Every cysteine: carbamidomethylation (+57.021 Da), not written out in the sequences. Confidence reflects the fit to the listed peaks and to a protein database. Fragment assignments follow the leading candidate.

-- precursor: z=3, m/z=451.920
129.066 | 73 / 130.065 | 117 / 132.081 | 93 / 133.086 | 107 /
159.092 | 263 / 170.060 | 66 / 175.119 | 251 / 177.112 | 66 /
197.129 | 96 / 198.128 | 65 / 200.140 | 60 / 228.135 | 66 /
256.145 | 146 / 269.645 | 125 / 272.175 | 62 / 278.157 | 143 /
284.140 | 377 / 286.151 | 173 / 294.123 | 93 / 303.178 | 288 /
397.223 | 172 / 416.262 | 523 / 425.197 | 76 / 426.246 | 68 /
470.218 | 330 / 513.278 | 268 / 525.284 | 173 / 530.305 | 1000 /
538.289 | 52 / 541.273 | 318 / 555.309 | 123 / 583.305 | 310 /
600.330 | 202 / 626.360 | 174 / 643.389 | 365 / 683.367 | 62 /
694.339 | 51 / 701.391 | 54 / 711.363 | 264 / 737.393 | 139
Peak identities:
175.119  y1 +R
303.178  y2 +Q
416.262  y3 +L
530.305  y4 +N
643.389  y5 +I
284.140  b2 +WP
470.218  b3 +W
583.305  b4 +I
711.363  b5 +Q
286.151  y2-NH3
513.278  y4-NH3
626.360  y5-NH3
694.339  b5-NH3
256.145  a2
555.309  a4
683.367  a5
200.140  int(IN-CO)
228.135  int(IN)
397.223  int(PWI)
525.284  int(PWIQ)
159.092  imm(W)
Sequences that fit:
  WPWIQINLQR	confident
PTMs: none | Molecular formula: C65H96N18O14 | Matched intensity: 73% | Source protein: EGF-like repeat and discoidin I-like domain-containing protein 3 (EDIL3, O43854) | Position in protein: 213-222 | Order not fixed by the main ion series: W1-P2

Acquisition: The sample was obtained from Homo sapiens. Peptides were generated by digestion with trypsin. Precursor fragmentation: HCD.